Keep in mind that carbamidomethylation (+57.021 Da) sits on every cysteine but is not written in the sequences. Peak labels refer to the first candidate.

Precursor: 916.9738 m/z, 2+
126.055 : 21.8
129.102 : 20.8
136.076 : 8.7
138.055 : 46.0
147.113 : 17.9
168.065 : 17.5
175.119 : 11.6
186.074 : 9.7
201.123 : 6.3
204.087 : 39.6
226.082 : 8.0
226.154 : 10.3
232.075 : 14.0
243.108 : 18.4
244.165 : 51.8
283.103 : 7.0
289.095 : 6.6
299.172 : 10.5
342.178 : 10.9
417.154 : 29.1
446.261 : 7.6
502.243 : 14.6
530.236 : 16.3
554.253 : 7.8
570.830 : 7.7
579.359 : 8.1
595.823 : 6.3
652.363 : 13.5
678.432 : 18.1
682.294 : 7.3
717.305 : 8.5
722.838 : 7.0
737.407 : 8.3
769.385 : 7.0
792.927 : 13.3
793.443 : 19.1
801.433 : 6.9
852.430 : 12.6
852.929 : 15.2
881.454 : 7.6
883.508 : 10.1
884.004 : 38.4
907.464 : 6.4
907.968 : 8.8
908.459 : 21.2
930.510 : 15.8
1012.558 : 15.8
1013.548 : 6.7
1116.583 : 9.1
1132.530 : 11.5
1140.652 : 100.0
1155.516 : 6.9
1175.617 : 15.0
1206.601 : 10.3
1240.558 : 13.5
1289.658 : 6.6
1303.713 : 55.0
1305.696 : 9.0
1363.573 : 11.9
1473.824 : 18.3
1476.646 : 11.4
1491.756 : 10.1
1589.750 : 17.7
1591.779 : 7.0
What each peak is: y1 147.11, y4 579.36, y5 678.43, y6 793.44, y7 930.51, y9 1140.65, y9 2+ 570.83, y10 1303.71, y10 2+ 652.36, y12 1473.82, y12 2+ 737.41, y13 2+ 801.43, y14 2+ 881.45, b2 232.08, b4 417.15, b5 530.24, b10 1155.52, y1-H2O 129.10, y13-NH3 2+ 792.93, a5 502.24, parent-H2O 2+ 907.97, parent-NH3 2+ 908.46, internal CQ 289.10, internal QGI 299.17, imm Y 136.08
Putative IDs:
#1 ACQGIYPLHDVYIRK (almost certain)
Theoretical neutral mass: 1831.9403 Da | Explained intensity: 46% | Bond coverage: 11 of 14 | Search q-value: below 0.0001 | Protein: Small ribosomal subunit protein eS1 (100115751, A0A7M7LJ09) | Residues: 203-217 | Protein's organism: Nasonia vitripennis | Order not shown by the fragments: P7-L8, Y12-R14

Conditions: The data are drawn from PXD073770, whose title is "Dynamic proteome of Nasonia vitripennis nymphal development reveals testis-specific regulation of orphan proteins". The sample was obtained from Nasonia vitripennis. Digestion protease: trypsin. The peptides were measured on Q Exactive HF.